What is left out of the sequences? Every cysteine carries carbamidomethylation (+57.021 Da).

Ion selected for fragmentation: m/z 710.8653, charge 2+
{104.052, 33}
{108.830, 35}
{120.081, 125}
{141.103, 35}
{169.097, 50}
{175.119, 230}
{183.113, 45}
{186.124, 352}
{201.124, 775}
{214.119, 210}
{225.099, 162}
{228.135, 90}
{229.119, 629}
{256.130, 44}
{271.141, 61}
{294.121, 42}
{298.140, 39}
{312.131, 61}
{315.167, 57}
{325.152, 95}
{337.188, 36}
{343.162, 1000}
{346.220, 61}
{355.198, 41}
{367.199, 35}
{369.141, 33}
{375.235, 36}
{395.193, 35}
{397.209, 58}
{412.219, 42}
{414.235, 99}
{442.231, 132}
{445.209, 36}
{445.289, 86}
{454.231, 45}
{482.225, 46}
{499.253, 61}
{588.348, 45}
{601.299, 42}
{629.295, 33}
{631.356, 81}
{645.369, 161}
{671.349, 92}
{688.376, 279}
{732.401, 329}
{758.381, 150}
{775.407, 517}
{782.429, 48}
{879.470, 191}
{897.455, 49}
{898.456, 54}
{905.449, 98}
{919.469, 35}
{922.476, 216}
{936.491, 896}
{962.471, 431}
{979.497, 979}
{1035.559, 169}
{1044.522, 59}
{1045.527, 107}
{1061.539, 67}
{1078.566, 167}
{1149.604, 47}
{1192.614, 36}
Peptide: DLNVGFSGGEVK(carb)R (highly likely, 90%)
Molecular formula: C60H97N19O21
Calculated monoisotopic mass: 1419.7106 Da
Error: +3.8 ppm
Share of listed intensity explained: 70%
Labelled peaks: 175.119 = y1 | 346.220 = y2 | 445.289 = y3 | 631.356 = y5 | 688.376 = y6 | 775.407 = y7 | 922.476 = y8 | 979.497 = y9 | 1078.566 = y10 | 1192.614 = y11 | 229.119 = b2 | 343.162 = b3 | 442.231 = b4 | 499.253 = b5 | 671.349 = y6-NH3 | 758.381 = y7-NH3 | 905.449 = y8-NH3 | 962.471 = y9-NH3 | 1061.539 = y10-NH3 | 325.152 = b3-H2O | 482.225 = b5-NH3 | 629.295 = b6-NH3 | 201.124 = a2 | 315.167 = a3 | 414.235 = a4 | 186.124 = NV-CO internal | 214.119 = NV internal | 228.135 = LN internal | 271.141 = NVG internal | 120.081 = imm F

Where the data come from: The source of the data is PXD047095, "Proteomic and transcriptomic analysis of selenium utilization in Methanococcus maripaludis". Source species: Methanococcus maripaludis. The sample: strain: JJ (DSM 2067); genome: CP026606; material: cells; medium: McSe medium. Protein digestion was performed with trypsin. Fragmentation was carried out by HCD, with Q Exactive as the instrument.